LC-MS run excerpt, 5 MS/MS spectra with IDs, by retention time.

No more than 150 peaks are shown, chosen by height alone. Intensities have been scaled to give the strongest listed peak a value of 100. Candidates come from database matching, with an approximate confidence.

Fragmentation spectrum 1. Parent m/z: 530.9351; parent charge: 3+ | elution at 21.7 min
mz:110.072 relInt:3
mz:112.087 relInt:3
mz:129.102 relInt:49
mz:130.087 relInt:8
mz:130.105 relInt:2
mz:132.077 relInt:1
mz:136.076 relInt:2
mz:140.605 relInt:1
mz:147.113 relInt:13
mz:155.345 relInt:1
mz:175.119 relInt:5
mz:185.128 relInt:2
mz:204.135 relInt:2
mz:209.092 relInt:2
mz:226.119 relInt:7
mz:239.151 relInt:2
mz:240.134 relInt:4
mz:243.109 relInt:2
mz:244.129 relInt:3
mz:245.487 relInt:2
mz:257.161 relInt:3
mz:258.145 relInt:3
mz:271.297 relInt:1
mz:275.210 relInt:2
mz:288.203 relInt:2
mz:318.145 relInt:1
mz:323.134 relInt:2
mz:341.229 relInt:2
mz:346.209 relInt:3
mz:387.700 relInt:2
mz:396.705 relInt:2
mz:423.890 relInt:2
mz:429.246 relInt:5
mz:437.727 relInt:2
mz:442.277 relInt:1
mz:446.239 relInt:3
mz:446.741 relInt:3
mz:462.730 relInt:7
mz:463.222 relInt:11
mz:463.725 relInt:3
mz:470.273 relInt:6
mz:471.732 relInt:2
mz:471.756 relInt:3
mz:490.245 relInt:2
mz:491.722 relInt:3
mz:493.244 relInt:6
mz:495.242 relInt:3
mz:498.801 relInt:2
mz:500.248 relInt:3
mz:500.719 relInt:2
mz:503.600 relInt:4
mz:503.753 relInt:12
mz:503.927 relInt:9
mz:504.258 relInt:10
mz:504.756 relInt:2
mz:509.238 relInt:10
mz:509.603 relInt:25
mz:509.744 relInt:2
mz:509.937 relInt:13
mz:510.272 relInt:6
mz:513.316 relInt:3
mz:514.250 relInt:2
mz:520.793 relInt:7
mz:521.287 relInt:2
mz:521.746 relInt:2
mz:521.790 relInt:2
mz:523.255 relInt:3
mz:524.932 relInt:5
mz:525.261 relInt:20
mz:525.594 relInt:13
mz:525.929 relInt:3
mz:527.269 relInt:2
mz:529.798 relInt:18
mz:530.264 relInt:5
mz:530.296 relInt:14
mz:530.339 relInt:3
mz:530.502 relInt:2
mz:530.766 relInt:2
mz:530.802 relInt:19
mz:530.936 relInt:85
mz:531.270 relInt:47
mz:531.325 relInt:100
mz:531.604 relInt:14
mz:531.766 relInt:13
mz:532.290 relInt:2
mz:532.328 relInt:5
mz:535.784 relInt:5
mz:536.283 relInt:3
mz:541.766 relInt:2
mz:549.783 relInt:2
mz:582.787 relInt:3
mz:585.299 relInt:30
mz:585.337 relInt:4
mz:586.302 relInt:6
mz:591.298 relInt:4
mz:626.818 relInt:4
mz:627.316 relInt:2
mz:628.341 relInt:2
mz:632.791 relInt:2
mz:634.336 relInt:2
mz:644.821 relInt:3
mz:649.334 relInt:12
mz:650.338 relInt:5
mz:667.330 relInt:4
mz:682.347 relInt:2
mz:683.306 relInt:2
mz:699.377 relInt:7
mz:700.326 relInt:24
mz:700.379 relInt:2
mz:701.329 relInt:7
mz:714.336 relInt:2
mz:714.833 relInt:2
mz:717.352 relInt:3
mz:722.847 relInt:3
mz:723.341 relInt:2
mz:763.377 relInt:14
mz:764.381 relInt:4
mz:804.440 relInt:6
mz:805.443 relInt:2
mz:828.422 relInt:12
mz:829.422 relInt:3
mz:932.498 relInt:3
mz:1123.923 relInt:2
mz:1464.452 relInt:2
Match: RLAEDDKNGVM(ox)AQK, probability 99%
Bond coverage: 10 of 13; Organism: Drosophila melanogaster; Measured neutral mass: 1589.783 Da; Residues the ladder does not order: R1-A3, A12-Q13
Annotated peaks:
147.11	y1
346.21	y3
493.24	y4
649.33	y6
763.38	y7
446.24	y8++
503.75	y9++
341.23	b3
470.27	b4
585.30	b5
700.33	b6
828.42	b7
471.73	b8++
500.25	b9++
549.78	b10++
722.85	b13++
129.10	y1-H2O
130.09	y1-NH3
257.16	y2-H2O
258.15	y2-NH3
429.25	y4-CH4SO
585.34	y6-CH4SO
699.38	y7-CH4SO
437.73	y8-NH3++
471.76	y9-CH4SO++
495.24	y9-NH3++
683.31	b6-NH3
462.73	b8-H2O++
463.22	b8-NH3++
714.34	b13-NH3++
442.28	a4
509.60	p-CH4SO+++
524.93	p-H2O+++
525.26	p-NH3+++
530.94	p+++
185.13	int. LA
244.13	int. DK
112.09	Imm-R-NH3
130.11	y1-H2O isotope
463.73	b8-NH3++ isotope
504.26	y9++ isotope
504.76	y9++ 2nd isotope
509.94	p-CH4SO+++ isotope
510.27	p-CH4SO+++ 2nd isotope
525.59	p-NH3+++ isotope
525.93	p-NH3+++ 2nd isotope
531.27	p+++ isotope
531.60	p+++ 2nd isotope
586.30	b5 isotope
650.34	y6 isotope
700.38	y7-CH4SO isotope
701.33	b6 isotope
714.83	b13-NH3++ isotope
764.38	y7 isotope
829.42	b7 isotope

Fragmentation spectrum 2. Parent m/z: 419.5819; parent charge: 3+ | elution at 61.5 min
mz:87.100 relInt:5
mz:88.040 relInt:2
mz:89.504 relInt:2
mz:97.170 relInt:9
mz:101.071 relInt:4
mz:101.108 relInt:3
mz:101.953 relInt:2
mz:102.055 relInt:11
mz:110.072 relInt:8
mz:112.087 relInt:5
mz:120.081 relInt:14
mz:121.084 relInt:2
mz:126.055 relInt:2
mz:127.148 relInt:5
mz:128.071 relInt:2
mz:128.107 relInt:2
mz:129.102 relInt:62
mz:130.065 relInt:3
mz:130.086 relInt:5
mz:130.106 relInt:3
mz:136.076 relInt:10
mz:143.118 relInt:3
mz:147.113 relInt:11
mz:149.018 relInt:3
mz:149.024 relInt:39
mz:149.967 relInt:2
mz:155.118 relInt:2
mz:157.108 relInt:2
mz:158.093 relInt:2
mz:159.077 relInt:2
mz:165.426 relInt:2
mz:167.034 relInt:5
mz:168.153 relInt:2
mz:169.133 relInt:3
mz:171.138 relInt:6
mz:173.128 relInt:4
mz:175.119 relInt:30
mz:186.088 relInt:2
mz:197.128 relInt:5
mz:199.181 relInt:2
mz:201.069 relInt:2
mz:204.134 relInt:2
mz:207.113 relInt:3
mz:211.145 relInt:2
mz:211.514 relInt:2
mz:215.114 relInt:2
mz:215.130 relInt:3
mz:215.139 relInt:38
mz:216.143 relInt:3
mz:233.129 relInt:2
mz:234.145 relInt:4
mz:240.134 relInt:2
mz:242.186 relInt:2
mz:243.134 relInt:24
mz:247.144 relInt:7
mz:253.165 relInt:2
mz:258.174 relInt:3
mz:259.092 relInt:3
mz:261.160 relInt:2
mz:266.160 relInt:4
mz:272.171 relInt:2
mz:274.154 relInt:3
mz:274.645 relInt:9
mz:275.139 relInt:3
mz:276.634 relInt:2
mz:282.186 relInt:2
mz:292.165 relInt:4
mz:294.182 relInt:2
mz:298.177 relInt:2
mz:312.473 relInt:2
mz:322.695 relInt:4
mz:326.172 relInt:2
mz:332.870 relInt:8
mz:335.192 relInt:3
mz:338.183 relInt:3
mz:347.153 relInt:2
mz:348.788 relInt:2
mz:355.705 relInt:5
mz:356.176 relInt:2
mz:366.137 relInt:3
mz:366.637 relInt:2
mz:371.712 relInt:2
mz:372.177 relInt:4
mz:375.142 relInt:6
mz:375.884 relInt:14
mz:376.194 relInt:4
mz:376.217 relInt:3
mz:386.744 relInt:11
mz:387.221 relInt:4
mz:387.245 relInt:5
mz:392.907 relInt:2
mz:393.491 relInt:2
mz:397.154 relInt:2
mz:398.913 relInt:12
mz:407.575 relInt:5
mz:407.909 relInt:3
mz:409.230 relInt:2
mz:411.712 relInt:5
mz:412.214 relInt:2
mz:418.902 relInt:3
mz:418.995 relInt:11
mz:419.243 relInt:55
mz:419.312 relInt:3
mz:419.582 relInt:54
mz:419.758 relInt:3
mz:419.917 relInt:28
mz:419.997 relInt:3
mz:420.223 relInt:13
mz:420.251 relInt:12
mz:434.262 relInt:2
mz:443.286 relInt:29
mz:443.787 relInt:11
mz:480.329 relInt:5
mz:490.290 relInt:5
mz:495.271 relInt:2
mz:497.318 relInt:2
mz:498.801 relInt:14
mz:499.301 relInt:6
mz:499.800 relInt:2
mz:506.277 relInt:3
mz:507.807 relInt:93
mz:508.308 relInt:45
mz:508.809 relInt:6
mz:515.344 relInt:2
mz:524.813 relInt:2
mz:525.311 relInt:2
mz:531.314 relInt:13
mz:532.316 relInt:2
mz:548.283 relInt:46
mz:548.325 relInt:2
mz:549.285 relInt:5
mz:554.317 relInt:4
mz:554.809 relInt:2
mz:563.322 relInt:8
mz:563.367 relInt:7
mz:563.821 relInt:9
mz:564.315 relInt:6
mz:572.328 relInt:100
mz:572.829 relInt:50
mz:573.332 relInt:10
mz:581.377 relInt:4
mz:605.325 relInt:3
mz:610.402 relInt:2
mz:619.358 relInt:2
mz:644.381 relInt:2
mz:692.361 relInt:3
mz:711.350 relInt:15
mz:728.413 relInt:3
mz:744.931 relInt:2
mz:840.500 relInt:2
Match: LEEIKEAIRR, probability 99%
Bond coverage: 7 of 9; Organism: Drosophila melanogaster; Measured neutral mass: 1255.724 Da; Residues the ladder does not order: A7-R9
Annotated peaks:
175.12	y1
515.34	y4
258.17	y4++
644.38	y5
322.70	y5++
386.74	y6++
443.29	y7++
507.81	y8++
572.33	y9++
243.13	b2
372.18	b3
157.11	y1-H2O
158.09	y1-NH3
498.80	y8-H2O++
563.32	y9-H2O++
298.18	b5-H2O++
215.14	a2
419.58	p+++
242.19	int. IK
259.09	int. EE
101.11	Imm-K
102.06	Imm-E
112.09	Imm-R-NH3
216.14	a2 isotope
387.25	y6++ isotope
419.92	p+++ isotope
420.25	p+++ 2nd isotope
443.79	y7++ isotope
499.30	y8-H2O++ isotope
499.80	y8-H2O++ 2nd isotope
508.31	y8++ isotope
508.81	y8++ 2nd isotope
563.82	y9-H2O++ isotope
572.83	y9++ isotope
573.33	y9++ 2nd isotope

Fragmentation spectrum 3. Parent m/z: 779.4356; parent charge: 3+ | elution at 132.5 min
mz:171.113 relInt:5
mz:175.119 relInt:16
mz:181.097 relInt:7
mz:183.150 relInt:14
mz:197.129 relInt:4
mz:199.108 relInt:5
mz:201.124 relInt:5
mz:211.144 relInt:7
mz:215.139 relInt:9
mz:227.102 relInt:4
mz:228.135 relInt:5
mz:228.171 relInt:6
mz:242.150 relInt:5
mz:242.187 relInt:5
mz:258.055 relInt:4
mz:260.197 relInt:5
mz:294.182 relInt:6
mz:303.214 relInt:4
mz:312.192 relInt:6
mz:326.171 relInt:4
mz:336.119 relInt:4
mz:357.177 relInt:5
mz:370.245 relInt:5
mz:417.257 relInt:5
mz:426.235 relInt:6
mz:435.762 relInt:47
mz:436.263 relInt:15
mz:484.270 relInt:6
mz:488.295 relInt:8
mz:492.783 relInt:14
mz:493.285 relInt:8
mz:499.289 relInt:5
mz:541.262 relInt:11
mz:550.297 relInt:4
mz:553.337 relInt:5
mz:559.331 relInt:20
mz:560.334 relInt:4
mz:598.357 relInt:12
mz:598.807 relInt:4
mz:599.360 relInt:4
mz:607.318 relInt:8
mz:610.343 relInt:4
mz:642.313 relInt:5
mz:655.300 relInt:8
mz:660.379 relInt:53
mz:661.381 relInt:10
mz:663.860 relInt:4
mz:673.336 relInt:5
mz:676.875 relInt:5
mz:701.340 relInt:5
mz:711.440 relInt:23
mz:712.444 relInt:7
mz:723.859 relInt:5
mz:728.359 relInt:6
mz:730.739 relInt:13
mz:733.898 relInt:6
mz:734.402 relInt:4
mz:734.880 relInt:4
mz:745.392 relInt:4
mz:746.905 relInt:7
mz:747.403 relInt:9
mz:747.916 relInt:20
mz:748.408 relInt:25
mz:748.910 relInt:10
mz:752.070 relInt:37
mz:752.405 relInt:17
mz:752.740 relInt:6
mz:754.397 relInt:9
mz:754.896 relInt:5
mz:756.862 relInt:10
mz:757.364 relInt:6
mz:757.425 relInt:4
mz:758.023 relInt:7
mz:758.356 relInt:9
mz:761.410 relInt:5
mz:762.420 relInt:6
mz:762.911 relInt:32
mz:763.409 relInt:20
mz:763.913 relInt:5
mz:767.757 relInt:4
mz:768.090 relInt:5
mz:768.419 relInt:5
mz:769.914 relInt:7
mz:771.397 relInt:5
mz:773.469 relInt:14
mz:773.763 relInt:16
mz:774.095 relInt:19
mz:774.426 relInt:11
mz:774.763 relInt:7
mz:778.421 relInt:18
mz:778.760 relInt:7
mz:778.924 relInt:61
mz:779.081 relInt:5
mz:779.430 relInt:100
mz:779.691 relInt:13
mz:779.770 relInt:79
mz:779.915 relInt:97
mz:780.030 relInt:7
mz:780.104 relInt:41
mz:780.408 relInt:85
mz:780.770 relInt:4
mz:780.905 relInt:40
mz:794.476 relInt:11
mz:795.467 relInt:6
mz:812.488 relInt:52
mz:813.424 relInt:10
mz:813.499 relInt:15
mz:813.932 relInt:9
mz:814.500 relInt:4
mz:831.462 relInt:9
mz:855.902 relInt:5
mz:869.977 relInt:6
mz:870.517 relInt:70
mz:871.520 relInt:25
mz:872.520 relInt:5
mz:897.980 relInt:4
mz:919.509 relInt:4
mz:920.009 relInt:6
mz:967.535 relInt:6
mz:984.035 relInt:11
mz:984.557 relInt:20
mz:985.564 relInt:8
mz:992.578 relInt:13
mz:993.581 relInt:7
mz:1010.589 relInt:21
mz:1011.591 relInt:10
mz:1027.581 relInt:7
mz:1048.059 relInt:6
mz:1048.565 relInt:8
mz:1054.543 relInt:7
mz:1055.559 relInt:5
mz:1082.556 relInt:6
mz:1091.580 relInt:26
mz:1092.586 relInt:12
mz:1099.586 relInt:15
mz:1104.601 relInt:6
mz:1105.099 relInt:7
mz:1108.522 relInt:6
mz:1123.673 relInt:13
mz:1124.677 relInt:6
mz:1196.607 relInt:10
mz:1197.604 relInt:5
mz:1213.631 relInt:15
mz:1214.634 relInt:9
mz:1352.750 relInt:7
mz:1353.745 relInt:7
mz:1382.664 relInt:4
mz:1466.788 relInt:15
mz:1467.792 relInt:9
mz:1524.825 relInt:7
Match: KLQEVLTPTLNDNPITAANKR, probability 99%
Bond coverage: 19 of 20; Organism: Drosophila melanogaster; Measured neutral mass: 2335.285 Da; Residues the ladder does not order: P8-T9
Annotated peaks:
175.12	y1
303.21	y2
417.26	y3
488.30	y4
559.33	y5
660.38	y6
773.47	y7
870.52	y8
435.76	y8++
984.56	y9
492.78	y9++
1099.59	y10
550.30	y10++
1213.63	y11
607.32	y11++
663.86	y12++
1524.83	y14
762.91	y14++
869.98	y16++
919.51	y17++
984.04	y18++
1048.06	y19++
1104.60	y20++
242.19	b2
370.25	b3
499.29	b4
598.36	b5
711.44	b6
812.49	b7
1010.59	b9
1123.67	b10
1352.75	b12
676.88	b12++
1466.79	b13
733.90	b13++
967.54	y9-NH3
484.27	y9-NH3++
1082.56	y10-NH3
1196.61	y11-NH3
598.81	y11-NH3++
754.40	y14-NH3++
794.48	b7-H2O
795.47	b7-NH3
992.58	b9-H2O
553.34	b10-H2O++
773.76	p-NH3+++
171.11	int. TP-CO
181.10	int. TP-H2O
183.15	int. PI-CO
197.13	int. LT-H2O
199.11	int. TP
211.14	int. PI
215.14	int. LT
228.14	int. LN
242.15	int. LQ
294.18	int. LTP-H2O
312.19	int. LTP
357.18	int. QEV
426.24	int. PTLN
541.26	int. PTLND
436.26	y8++ isotope
493.29	y9++ isotope
560.33	y5 isotope
599.36	b5 isotope
661.38	y6 isotope
712.44	b6 isotope
734.40	b13++ isotope
754.90	y14-NH3++ isotope
763.41	y14++ isotope
763.91	y14++ 2nd isotope
774.10	p-NH3+++ isotope
774.43	p-NH3+++ 2nd isotope
774.76	p-NH3+++ 3rd isotope
871.52	y8 isotope
872.52	y8 2nd isotope
920.01	y17++ isotope
985.56	y9 isotope
993.58	b9-H2O isotope
1011.59	b9 isotope
1048.57	y19++ isotope
1105.10	y20++ isotope
1124.68	b10 isotope
1197.60	y11-NH3 isotope
1214.63	y11 isotope
1353.75	b12 isotope
1467.79	b13 isotope

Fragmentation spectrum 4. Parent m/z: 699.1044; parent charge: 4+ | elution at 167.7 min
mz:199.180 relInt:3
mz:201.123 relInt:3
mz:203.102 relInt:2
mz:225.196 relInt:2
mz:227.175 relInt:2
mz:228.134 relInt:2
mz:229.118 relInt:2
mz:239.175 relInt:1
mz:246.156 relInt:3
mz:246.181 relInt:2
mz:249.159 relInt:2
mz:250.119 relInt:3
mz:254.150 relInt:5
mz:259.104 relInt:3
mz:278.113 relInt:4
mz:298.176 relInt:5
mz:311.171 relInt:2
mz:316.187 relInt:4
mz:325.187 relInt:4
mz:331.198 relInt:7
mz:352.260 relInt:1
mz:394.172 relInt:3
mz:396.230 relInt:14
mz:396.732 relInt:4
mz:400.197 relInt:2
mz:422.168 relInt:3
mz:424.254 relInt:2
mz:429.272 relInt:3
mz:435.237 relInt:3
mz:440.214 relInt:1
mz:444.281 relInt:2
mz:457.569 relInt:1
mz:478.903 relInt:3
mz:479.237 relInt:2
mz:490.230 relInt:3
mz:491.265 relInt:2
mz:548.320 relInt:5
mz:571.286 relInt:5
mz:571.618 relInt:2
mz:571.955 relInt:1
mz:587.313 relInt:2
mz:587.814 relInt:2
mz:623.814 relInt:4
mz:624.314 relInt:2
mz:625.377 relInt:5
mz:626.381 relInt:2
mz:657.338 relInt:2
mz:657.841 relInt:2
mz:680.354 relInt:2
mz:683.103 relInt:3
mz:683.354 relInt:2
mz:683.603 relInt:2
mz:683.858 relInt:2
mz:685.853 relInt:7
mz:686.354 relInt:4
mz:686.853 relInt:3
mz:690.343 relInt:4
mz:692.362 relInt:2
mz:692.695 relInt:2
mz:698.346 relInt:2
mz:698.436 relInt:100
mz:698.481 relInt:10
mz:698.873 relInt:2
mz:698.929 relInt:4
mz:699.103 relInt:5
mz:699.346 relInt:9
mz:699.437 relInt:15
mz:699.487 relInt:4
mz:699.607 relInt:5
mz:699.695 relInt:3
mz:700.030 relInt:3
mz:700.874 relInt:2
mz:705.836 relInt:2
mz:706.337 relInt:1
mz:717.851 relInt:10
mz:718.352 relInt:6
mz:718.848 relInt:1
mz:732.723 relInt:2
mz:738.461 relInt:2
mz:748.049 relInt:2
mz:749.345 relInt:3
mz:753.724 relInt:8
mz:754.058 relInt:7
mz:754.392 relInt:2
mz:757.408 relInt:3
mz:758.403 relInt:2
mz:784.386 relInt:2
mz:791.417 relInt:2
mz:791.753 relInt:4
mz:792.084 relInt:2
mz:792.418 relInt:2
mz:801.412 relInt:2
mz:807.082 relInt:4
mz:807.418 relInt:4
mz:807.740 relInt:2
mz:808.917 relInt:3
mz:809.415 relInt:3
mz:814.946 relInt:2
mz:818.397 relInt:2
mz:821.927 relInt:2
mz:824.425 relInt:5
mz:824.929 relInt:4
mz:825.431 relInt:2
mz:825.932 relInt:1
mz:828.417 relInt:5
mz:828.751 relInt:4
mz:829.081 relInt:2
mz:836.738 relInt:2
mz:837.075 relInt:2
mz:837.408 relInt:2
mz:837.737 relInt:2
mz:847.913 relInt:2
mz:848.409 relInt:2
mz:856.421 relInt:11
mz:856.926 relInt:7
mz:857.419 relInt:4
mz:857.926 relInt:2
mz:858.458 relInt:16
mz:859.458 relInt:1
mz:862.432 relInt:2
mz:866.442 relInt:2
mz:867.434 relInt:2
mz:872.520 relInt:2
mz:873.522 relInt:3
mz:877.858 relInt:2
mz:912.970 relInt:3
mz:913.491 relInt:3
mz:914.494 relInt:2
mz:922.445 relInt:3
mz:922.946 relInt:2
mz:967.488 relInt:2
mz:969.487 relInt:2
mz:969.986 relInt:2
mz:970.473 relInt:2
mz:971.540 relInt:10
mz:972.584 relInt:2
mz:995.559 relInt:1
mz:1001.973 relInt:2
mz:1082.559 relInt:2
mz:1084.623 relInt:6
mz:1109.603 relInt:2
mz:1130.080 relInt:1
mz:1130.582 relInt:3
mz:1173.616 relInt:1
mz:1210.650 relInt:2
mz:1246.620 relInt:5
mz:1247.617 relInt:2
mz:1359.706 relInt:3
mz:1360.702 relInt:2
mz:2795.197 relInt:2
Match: GSNYIPSHLLPEM(ox)QTNEQISHLLR, probability 99%
Bond coverage: 11 of 23; Organism: Drosophila melanogaster; Measured neutral mass: 2792.388 Da; Residues the ladder does not order: G1-N3, P6-S7, H8-L9, P11-Q14, E17-Q18, S20-R24
Annotated peaks:
625.38	y5
738.46	y6
995.56	y8
1109.60	y9
1210.65	y10
856.42	y14++
571.29	y14+++
912.97	y15++
692.36	y17+++
1130.08	y19++
753.72	y19+++
791.42	y20+++
259.10	b3
422.17	b4
969.49	b9
1082.56	b10
824.43	y14-CH4SO++
847.91	y14-NH3++
394.17	a4
683.10	p-CH4SO++++
699.10	p++++
571.62	y14+++ isotope
571.96	y14+++ 2nd isotope
626.38	y5 isotope
683.35	p-CH4SO++++ isotope
683.60	p-CH4SO++++ 2nd isotope
683.86	p-CH4SO++++ 3rd isotope
692.70	y17+++ isotope
754.06	y19+++ isotope
754.39	y19+++ 2nd isotope
791.75	y20+++ isotope
792.08	y20+++ 2nd isotope
792.42	y20+++ 3rd isotope
824.93	y14-CH4SO++ isotope
825.43	y14-CH4SO++ 2nd isotope
825.93	y14-CH4SO++ 3rd isotope
848.41	y14-NH3++ isotope
856.93	y14++ isotope
1130.58	y19++ isotope

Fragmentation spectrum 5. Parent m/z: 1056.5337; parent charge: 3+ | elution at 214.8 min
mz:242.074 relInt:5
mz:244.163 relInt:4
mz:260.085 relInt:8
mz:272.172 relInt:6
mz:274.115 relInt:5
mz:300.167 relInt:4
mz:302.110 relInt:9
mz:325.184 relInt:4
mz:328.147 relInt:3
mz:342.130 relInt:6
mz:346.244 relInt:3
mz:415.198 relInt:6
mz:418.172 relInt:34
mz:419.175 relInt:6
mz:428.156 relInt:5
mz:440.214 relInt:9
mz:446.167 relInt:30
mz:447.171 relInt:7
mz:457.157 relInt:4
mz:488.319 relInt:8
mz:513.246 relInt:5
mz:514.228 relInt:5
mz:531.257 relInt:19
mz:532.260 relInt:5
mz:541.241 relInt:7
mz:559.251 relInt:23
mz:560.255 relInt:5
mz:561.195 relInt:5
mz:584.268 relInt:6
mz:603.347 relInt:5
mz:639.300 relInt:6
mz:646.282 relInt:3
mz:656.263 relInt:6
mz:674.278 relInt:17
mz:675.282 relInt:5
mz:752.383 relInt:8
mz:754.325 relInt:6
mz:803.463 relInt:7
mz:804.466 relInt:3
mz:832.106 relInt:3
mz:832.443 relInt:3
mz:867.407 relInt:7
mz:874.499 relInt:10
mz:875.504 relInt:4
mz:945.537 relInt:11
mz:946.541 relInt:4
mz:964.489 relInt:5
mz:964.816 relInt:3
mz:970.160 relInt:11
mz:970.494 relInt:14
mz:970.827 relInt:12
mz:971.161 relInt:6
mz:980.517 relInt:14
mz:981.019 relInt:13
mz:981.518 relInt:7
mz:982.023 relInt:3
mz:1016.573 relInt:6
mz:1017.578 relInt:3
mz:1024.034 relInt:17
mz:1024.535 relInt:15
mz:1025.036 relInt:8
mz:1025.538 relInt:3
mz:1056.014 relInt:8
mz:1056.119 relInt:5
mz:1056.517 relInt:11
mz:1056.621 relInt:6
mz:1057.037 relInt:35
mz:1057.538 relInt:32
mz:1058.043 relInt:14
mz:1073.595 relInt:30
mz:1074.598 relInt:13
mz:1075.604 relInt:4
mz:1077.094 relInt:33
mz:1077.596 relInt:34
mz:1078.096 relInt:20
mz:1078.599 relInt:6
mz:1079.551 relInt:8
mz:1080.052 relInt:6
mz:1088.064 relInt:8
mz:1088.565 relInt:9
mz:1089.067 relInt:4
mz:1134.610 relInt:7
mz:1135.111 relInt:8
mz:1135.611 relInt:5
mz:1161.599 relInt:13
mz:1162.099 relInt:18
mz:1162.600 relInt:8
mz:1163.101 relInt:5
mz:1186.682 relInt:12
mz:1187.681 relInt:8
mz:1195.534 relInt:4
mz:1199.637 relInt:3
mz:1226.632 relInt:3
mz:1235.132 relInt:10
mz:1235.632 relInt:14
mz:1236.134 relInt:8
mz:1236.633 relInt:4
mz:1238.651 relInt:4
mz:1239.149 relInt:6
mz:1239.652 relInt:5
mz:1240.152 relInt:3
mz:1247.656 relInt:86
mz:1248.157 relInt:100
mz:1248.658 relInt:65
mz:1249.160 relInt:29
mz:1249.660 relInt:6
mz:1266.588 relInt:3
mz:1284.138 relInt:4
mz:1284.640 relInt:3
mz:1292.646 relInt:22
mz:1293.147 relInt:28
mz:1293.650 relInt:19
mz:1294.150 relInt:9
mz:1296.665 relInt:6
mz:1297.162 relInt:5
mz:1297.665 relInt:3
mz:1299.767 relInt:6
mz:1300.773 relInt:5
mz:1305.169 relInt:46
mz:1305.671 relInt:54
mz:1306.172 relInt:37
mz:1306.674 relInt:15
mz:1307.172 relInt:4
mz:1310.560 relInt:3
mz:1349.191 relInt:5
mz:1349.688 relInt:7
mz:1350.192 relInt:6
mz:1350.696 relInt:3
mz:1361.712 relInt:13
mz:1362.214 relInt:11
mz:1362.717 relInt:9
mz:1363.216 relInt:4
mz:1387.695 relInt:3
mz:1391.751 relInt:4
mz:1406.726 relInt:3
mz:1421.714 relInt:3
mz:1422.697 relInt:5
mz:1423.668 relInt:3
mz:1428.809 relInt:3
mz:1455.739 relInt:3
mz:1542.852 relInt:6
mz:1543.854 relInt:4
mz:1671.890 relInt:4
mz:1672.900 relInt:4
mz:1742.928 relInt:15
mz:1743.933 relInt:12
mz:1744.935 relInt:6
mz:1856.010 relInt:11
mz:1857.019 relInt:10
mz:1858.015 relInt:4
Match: GSDWIDPEDPTVIAENELLGAAASIDAAAKK, probability 99%
Bond coverage: 21 of 30; Organism: Drosophila melanogaster; Measured neutral mass: 3166.579 Da; Residues the ladder does not order: G1-D3, P7-E8, P10-V12, S24-I25, A29-K31
Annotated peaks:
346.24	y3
488.32	y5
603.35	y6
803.46	y8
874.50	y9
945.54	y10
1016.57	y11
1073.60	y12
1186.68	y13
1299.77	y14
1428.81	y15
1542.85	y16
1671.89	y17
1742.93	y18
1856.01	y19
1077.09	y22++
1134.61	y23++
1247.66	y25++
1305.17	y26++
1361.71	y27++
260.09	b3
446.17	b4
559.25	b5
674.28	b6
1238.65	y25-H2O++
1296.67	y26-NH3++
242.07	b3-H2O
428.16	b4-H2O
541.24	b5-H2O
656.26	b6-H2O
418.17	a4
531.26	a5
646.28	a6
342.13	int. DPE
415.20	int. DWI
457.16	int. DPED
639.30	int. PEDPTV
419.18	a4 isotope
447.17	b4 isotope
532.26	a5 isotope
560.26	b5 isotope
675.28	b6 isotope
804.47	y8 isotope
875.50	y9 isotope
946.54	y10 isotope
1017.58	y11 isotope
1074.60	y12 isotope
1075.60	y12 2nd isotope
1077.60	y22++ isotope
1078.10	y22++ 2nd isotope
1078.60	y22++ 3rd isotope
1135.11	y23++ isotope
1135.61	y23++ 2nd isotope
1187.68	y13 isotope
1239.15	y25-H2O++ isotope
1239.65	y25-H2O++ 2nd isotope
1240.15	y25-H2O++ 3rd isotope
1248.16	y25++ isotope
1248.66	y25++ 2nd isotope
1249.16	y25++ 3rd isotope
1297.16	y26-NH3++ isotope
1297.67	y26-NH3++ 2nd isotope
1300.77	y14 isotope
1305.67	y26++ isotope
1306.17	y26++ 2nd isotope
1306.67	y26++ 3rd isotope
1362.21	y27++ isotope
1362.72	y27++ 2nd isotope
1363.22	y27++ 3rd isotope
1543.85	y16 isotope
1672.90	y17 isotope
1743.93	y18 isotope
1744.94	y18 2nd isotope
1857.02	y19 isotope
1858.02	y19 2nd isotope

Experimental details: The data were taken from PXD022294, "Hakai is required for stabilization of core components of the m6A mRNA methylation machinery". Sample source (organism): Drosophila melanogaster. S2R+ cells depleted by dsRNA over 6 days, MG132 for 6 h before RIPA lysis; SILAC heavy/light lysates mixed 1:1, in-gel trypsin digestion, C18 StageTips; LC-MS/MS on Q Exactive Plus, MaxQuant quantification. Recorded for this sample: strain: S2R+; material: cells; genotype: control knockdown (lacZ dsRNA). The proteins had been digested by trypsin. Data were collected with HCD fragmentation on Q Exactive Plus.